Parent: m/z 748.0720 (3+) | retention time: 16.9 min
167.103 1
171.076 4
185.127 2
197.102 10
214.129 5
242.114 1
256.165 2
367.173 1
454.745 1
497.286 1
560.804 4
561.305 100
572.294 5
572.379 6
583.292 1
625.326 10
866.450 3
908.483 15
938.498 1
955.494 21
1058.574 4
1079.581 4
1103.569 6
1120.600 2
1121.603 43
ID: none found

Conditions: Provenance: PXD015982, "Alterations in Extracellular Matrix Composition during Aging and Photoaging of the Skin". Source organism: Homo sapiens. Conditions of this sample: material: skin, hip. Proteins were cut into peptides with trypsin. Mass spectrometer used: LTQ Orbitrap Velos.